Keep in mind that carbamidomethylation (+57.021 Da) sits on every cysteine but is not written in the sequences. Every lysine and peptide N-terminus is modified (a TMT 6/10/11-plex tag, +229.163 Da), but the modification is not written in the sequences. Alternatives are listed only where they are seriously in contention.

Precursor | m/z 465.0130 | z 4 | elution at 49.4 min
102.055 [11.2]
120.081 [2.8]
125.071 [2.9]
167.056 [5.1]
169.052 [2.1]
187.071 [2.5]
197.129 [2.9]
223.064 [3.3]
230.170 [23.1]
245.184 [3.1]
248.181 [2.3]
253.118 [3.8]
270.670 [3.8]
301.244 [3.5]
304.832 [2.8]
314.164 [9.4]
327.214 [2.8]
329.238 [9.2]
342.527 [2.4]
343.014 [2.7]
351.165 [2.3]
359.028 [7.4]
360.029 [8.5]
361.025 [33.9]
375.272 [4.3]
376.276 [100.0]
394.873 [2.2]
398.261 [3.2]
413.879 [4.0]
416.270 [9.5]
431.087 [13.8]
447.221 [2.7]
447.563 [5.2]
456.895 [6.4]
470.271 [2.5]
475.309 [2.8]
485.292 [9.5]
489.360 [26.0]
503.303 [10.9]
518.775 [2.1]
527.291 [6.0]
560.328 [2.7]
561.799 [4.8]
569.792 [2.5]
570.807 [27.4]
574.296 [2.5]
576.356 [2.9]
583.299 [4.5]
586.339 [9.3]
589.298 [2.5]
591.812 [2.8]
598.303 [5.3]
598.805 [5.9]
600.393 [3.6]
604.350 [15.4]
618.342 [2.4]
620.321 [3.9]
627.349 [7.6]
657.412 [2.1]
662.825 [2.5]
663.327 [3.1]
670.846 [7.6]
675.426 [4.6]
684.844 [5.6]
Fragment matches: 376.276: y1, 489.360: y2, 245.184: y2²⁺, 675.426: y4, 470.271: y6²⁺, 527.291: y7²⁺, 570.807: y8²⁺, 627.349: y9²⁺, 329.238: b1, 416.270: b2, 503.303: b3, 604.350: b4, 600.393: y3-H2O, 657.412: y4-H2O, 518.775: y7-NH3²⁺, 561.799: y8-H2O²⁺, 618.342: y9-H2O²⁺, 398.261: b2-H2O, 485.292: b3-H2O, 586.339: b4-H2O, 301.244: a1, 475.309: a3, 576.356: a4, 187.071: GE internal, 102.055: immonium E, 230.170: whole tag
Top hit: VSSTLSNLEGELK plus a sodium ion in place of a proton (+21.982 Da), site not determined [high]
Protein match: Arginine kinase (Q9NH48) | Neutral mass: 1856.023 Da

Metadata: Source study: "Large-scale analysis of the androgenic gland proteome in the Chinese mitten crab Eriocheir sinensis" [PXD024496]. The analysed material came from Eriocheir sinensis. Sample details: material: androgenic gland. Proteolysis: trypsin. The instrument was Q Exactive HF, and the fragmentation method was HCD.